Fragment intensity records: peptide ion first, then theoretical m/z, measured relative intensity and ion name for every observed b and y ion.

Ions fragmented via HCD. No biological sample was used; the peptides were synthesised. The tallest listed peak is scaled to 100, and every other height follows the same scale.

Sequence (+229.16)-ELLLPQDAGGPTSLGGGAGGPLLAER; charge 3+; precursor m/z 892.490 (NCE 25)
<pre>
175.1190  5 y1+
304.1616  6 y2+
359.2128  2 b1+
375.1987  15 y3+
472.2969  3 b2+
488.2827  5 y4+
527.7856  2 y12++
584.3276  3 y13++
585.3809  17 b3+
627.8437  2 y14++
698.4650  100 b4+
726.8939  18 y16++
755.4410  19 y7+
783.9153  4 y18++
812.4625  37 y8+
819.4339  2 y19++
876.9474  1 y20++
883.4996  13 y9+
923.5764  8 b6+
940.5211  17 y10+
989.5031  12 y22++
997.5425  26 y11+
1038.6033  11 b7+
1054.5640  88 y12+
1109.6404  25 b8+
1166.6619  21 b9+
1167.6481  24 y13+
1223.6833  39 b10+
1254.6801  10 y14+
1355.7278  2 y15+
1421.7838  3 b12+
1452.7805  6 y16+
1508.8158  1 b13+
1509.8020  2 y17+
1566.8235  3 y18+
1621.8999  2 b14+
</pre>

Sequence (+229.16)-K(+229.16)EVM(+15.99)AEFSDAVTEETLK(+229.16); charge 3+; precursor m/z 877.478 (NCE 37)
<pre>
294.2177  2 b1++
358.7390  29 b2++
376.2757  93 y1+
408.2732  22 b3++
481.7909  17 b4++
489.3598  49 y2+
517.3094  12 b5++
581.8307  53 b6++
587.4281  7 b1+
590.4075  59 y3+
655.3649  24 b7++
698.8810  12 b8++
719.4501  54 y4+
756.3944  100 b9++
791.9130  47 b10++
815.5391  10 b3+
841.4472  10 b11++
848.4927  37 y5+
891.9711  2 b12++
949.5403  75 y6+
962.5745  2 b4+
1033.6116  2 b5+
1048.6088  17 y7+
1119.6459  12 y8+
1162.6542  3 b6+
1234.6729  7 y9+
1321.7048  7 y10+
1468.7733  2 y11+
</pre>

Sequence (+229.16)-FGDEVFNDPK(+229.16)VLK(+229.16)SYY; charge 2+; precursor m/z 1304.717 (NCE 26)
<pre>
377.2386  5 b1+
549.2870  26 b3+
678.3297  6 b4+
728.4524  32 y8++
777.3980  10 b5+
789.4344  6 y4+
842.9874  1 y10++
853.9614  2 b11++
902.5185  6 y5+
910.5034  3 b12++
916.5215  3 y11++
924.4664  6 b6+
966.0558  2 y12++
1001.5869  2 y6+
1030.5770  12 y13++
1038.5094  5 b7+
1089.1323  20 b13++
1116.6013  2 y15++
1132.6483  7 b14++
1153.5364  100 b8+
1214.1801  15 b15++
1455.8976  50 y8+
</pre>

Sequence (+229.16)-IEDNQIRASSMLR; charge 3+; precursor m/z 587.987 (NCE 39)
<pre>
175.1190  96 y1+
288.2030  6 y2+
343.2543  29 b1+
419.2435  4 y3+
467.2686  3 y8++
472.2969  28 b2+
506.2755  8 y4+
549.8089  5 b7++
585.3275  2 b8++
587.3238  54 b3+
588.3193  100 y10++
593.3076  21 y5+
628.8434  5 b9++
645.8328  6 y11++
664.3447  37 y6+
672.3595  20 b10++
701.3668  25 b4+
710.3541  10 y12++
737.8797  9 b11++
829.4253  19 b5+
942.5094  6 b6+
</pre>

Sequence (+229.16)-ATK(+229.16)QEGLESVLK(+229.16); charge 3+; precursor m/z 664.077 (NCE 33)
<pre>
301.2073  6 b1+
376.2757  32 y1+
380.2601  7 b3++
402.2550  3 b2+
444.2894  5 b4++
489.3598  30 y2+
508.8107  39 b5++
537.3214  17 b6++
588.4282  9 y3+
593.8635  25 b7++
658.3847  100 b8++
675.4603  29 y4+
701.9008  29 b9++
751.4349  27 b10++
794.9874  6 y10++
804.5028  15 y5+
807.9770  17 b11++
845.5112  14 y11++
974.6083  14 y7+
1231.7096  2 y9+
</pre>

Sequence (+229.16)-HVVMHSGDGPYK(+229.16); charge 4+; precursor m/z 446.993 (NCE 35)
<pre>
184.1182  3 b1++
233.6524  2 b2++
283.1866  4 b3++
307.5040  2 b6+++
318.6996  3 y3++
326.5111  2 b7+++
348.7068  2 b4++
364.8535  4 b8+++
367.2291  24 b1+
376.2757  100 y1+
383.8606  5 b9+++
417.2363  12 b5++
460.7523  11 b6++
466.2975  17 b2+
489.2631  6 b7++
539.3391  53 y2+
546.7766  25 b8++
565.3660  25 b3+
575.2872  46 b9++
636.3918  3 y3+
693.4133  1 y4+
696.4064  31 b4+
833.4653  3 b5+
</pre>

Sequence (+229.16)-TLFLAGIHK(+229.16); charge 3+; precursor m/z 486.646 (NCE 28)
<pre>
257.1710  100 y2++
313.7130  10 y3++
331.2179  2 b1+
342.2237  21 y4++
376.2757  42 y1+
377.7423  14 y5++
434.2843  2 y6++
444.3019  7 b2+
507.8185  1 y7++
513.3347  78 y2+
541.8316  11 b8++
591.3704  26 b3+
626.4187  4 y3+
683.4402  11 y4+
704.4544  24 b4+
754.4773  7 y5+
775.4915  14 b5+
832.5130  56 b6+
945.5970  21 b7+
</pre>

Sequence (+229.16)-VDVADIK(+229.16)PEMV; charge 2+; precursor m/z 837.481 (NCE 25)
<pre>
329.2386  24 b1+
444.2656  52 b2+
475.2221  18 y4+
543.3340  19 b3+
600.3737  100 b7++
614.3711  9 b4+
648.9000  3 b8++
713.4213  57 b9++
729.3980  66 b5+
778.9415  55 b10++
832.4800  19 y5+
842.4821  15 b6+
945.5640  52 y6+
1060.5909  8 y7+
1131.6281  13 y8+
1199.7400  12 b7+
1230.6965  20 y9+
1345.7235  11 y10+
</pre>

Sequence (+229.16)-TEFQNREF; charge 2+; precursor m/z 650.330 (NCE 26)
<pre>
166.0863  17 y1+
331.2179  26 b1+
451.2299  6 y3+
460.2605  65 b2+
503.2694  72 b6++
565.2729  10 y4+
567.7907  100 b7++
607.3289  47 b3+
693.3315  14 y5+
735.3875  70 b4+
840.3999  53 y6+
849.4304  30 b5+
969.4424  31 y7+
</pre>